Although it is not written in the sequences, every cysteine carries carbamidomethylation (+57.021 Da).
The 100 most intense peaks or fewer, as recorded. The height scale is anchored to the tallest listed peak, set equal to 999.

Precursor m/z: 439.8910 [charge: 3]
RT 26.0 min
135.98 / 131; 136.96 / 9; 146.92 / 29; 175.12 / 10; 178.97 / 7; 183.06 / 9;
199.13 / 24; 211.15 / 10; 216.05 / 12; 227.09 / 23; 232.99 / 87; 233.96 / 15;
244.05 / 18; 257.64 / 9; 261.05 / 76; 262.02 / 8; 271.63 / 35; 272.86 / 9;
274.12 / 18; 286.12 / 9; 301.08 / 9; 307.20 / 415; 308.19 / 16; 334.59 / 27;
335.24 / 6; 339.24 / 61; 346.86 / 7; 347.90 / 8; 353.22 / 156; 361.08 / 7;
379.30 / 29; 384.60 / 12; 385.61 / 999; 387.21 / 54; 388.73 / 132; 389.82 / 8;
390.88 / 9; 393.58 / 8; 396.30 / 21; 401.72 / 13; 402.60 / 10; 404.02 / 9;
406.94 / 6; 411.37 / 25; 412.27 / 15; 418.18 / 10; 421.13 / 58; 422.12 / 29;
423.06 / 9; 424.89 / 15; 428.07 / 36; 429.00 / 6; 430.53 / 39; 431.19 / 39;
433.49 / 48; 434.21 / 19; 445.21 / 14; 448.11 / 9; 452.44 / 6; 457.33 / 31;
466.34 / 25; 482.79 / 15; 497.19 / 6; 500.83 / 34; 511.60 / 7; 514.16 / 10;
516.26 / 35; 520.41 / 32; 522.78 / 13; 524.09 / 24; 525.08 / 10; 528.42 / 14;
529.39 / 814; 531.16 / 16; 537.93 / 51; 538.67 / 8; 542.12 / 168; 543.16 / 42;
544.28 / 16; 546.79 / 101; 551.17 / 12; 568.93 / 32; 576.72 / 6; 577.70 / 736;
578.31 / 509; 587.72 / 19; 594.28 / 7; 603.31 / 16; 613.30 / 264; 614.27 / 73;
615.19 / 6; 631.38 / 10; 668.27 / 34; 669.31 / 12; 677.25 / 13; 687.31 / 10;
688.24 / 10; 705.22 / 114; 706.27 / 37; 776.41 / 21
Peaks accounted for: 387.21: y3+ +IVR, 516.26: y4+ +E, 613.30: y5+ +P, 307.20: y5++, 776.41: y6+ +Y, 388.73: y6++, 500.83: y8++ +SH, 529.39: y9++ +G, 577.70: y10++ +P, 385.61: y10+++, 261.05: b2+ +YP, 542.12: b5+ +GSH, 271.63: b5++, 705.22: b6+ +Y, 353.22: b6++, 466.34: b8++ +PE, 232.99: a2+, 135.98: Y immonium, 543.16: b5+ isotope, 614.27: y5+ isotope, 706.27: b6+ isotope
Best match: YPGSHYPEIVR (confidence 99%)
PTMs: none; Monoisotopic mass: 1316.6513 Da; Explained intensity: 70%; Backbone bonds with an ion: 7 of 10; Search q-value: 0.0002; Residues the ladder does not order: S4-H5, I9-R11

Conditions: Sample conditions: run type: standard; material: synthetic tryptic peptide pool. Instrument used: Orbitrap Fusion ETD. Fragmentation used: CID. MS2 resolution: low (0.5 m/z tolerance). Origin: chemical peptide synthesis.